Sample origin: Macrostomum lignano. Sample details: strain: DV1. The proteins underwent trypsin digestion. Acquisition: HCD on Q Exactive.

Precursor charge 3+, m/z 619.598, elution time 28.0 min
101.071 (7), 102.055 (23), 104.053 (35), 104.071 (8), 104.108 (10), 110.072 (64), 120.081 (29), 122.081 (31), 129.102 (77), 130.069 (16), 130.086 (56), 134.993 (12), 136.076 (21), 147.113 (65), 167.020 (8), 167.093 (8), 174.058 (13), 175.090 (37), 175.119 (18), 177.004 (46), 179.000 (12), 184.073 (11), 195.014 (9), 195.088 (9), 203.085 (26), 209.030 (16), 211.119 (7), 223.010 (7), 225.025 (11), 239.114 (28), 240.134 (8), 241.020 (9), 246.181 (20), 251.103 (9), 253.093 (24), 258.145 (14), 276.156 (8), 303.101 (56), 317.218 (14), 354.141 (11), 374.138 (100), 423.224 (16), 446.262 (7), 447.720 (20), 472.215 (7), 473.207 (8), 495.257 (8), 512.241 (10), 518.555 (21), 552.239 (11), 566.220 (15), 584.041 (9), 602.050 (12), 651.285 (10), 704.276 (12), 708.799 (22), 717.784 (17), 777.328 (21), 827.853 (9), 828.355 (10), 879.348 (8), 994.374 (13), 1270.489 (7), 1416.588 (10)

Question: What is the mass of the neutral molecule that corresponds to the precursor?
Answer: 1855.772 Da; that is (m/z − 1.00728) times 3.

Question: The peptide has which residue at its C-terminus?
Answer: K = lysine.

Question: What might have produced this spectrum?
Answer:
1. MATHDYDEAREDFEK - 99%

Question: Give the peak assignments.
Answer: 129.10 [y1-H2O]; 147.11 [y1]; 110.07 [immonium H]; 130.09 [y1-NH3]; 175.09 [a2]; 104.05 [immonium M]; 120.08 [immonium F]; 203.09 [b2]; 102.06 [immonium E]; 708.80 [y11 2+]; 136.08 [immonium Y]; 777.33 [y12 2+]; 518.56 [y12 3+]; 447.72 [y7 2+]; 717.78 [b12 2+]; 130.07 [y2-NH3 2+]; 423.22 [y3]; 258.15 [y2-H2O]; 552.24 [y13 3+]; 354.14 [int THD]; 1416.59 [y11]; 512.24 [y8 2+]; 651.29 [y10 2+]; 828.36 [y13 2+ isotope]; 827.85 [y13 2+]; 276.16 [y2]; 472.22 [int DEAR]